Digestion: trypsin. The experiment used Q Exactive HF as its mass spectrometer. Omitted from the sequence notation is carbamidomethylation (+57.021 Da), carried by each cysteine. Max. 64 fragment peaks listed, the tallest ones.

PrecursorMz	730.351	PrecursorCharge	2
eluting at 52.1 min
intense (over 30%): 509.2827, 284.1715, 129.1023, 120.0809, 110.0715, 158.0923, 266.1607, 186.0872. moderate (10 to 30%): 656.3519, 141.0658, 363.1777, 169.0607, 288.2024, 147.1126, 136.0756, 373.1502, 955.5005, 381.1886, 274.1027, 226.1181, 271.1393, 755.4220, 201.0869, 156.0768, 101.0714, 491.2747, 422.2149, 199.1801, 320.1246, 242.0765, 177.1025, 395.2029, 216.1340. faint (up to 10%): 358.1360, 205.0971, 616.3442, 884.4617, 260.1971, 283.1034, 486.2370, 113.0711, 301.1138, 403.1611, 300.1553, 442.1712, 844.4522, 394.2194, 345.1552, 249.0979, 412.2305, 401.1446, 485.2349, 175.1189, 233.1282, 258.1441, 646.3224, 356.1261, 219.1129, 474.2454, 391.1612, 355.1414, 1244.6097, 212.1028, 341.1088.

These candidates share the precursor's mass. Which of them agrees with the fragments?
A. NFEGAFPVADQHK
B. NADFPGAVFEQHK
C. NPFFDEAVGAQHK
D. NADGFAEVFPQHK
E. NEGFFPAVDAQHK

Best fit: D

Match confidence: 99%
Fragment ions: {"immonium Q": 101.0714, "immonium H": 110.0715, "immonium F": 120.0809, "y(1)-H2O+": 129.1023, "y(1)+": 147.1126, "a(2)+": 158.0923, "b(2)-NH3+": 169.0607, "internal GF-CO": 177.1025, "b(2)+": 186.0872, "internal AE": 201.0869, "internal GF": 205.0971, "internal FA": 219.1129, "internal PQ": 226.1181, "y(2)-H2O+": 266.1607, "b(3)-H2O+": 283.1034, "y(2)+": 284.1715, "internal AEV": 300.1553, "b(3)+": 301.1138, "internal DGF": 320.1246, "b(4)-NH3+": 341.1088, "b(4)+": 358.1360, "internal PQH": 363.1777, "internal ADGF": 391.1612, "y(3)-H2O+": 394.2194, "y(3)-NH3+": 395.2029, "y(3)+": 412.2305, "y(4)-H2O+": 491.2747, "y(4)+": 509.2827, "y(5)+": 656.3519, "y(6)+": 755.4220, "y(7)+": 884.4617, "y(8)+": 955.5005}